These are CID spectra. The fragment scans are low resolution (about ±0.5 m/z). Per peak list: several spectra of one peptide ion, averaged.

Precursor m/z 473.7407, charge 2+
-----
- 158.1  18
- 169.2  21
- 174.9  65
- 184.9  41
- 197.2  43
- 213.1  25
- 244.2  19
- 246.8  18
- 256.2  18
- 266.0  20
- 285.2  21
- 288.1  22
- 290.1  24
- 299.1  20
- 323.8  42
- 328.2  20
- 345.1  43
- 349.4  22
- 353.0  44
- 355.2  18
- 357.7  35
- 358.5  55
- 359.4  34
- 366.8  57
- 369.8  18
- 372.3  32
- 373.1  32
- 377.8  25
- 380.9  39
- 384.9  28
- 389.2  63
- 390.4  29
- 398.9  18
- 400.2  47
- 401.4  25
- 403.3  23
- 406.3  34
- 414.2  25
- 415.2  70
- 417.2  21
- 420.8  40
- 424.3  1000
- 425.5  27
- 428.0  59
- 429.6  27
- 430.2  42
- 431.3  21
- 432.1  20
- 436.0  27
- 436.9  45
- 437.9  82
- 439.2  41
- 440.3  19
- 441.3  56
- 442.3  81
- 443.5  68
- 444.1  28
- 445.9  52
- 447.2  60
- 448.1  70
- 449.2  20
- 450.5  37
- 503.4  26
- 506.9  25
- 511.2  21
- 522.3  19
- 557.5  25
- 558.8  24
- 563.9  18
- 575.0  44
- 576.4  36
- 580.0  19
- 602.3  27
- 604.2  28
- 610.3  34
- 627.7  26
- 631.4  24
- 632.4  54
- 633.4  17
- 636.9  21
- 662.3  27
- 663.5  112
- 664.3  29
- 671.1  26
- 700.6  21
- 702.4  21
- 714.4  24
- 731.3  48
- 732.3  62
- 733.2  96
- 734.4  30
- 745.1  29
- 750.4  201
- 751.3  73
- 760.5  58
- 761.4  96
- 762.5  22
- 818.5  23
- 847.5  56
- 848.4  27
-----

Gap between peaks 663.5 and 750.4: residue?
Delta = 86.9; match: serine (S) (residue mass 87.0).

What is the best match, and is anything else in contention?
VPSSQWSR
ID confidence: confident

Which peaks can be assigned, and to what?
- a_2, 169.2
- b_2, 197.2
- y_7²⁺, 424.3
- y_4, 576.4
- y_5, 663.5
- y_6-NH3, 733.2
- y_6, 750.4
- y_6 iso1, 751.3
- y_7, 847.5
- y_7 iso1, 848.4

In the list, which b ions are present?
b2.

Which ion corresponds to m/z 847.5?
What appears at m/z 847.5 is y_7, namely the last 7 residues (PSSQWSR), charge 1+.

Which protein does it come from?
Atypical kinase COQ8, mitochondrial (coq8, Q92338), residues 179 to 186.

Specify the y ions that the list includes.
y4, y5, y6 and y7.